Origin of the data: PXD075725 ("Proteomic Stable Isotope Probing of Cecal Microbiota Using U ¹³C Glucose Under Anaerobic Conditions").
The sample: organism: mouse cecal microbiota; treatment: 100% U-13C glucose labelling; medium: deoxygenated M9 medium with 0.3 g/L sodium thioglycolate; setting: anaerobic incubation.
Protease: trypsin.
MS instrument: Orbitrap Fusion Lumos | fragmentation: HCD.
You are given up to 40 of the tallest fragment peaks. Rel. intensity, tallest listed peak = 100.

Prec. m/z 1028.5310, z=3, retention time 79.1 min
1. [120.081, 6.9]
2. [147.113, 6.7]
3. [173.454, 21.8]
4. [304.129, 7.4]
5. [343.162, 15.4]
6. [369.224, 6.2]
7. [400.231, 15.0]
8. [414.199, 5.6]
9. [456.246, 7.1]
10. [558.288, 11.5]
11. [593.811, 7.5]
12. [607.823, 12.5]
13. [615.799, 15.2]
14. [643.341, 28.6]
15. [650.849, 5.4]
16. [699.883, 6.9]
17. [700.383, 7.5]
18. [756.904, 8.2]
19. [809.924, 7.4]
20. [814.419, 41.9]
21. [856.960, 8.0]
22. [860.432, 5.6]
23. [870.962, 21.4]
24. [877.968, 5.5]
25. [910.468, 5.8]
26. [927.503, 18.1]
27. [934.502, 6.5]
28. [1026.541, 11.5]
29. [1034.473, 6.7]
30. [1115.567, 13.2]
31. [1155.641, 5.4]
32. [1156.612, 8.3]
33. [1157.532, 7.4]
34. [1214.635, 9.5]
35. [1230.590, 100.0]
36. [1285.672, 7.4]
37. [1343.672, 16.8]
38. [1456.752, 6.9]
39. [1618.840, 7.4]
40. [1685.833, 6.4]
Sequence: ASTKRDDIEVVAINDLLPVDYMAYMLK (0.90)
Elemental formula: C137H223N33O43S2 | Precursor error: -0.2 ppm | Bonds covered: 10 of 26 | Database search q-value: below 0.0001 | Measured neutral mass: 3082.571 Da | Residues the ladder does not order: A1-V10, P18-V19, D20-L26
Fragment ions: y1 +K 147.113, y8 1034.473, y10 +PV 1230.590, y10(2+) 615.799, y11 +L 1343.672, y12 +L 1456.752, y14 +ND 1685.833, b10 1115.567, b10(2+) 558.288, b11 +V 1214.635, b11(2+) 607.823, b12 +A 1285.672, b12(2+) 643.341, b13(2+) +I 699.883, b14(2+) +N 756.904, b15(2+) +D 814.419, b16(2+) +L 870.962, b17(2+) +L 927.503, internal IND 343.162, internal KRD 400.231, internal AIND 414.199, internal INDL 456.246, b13(2+) M+1 700.383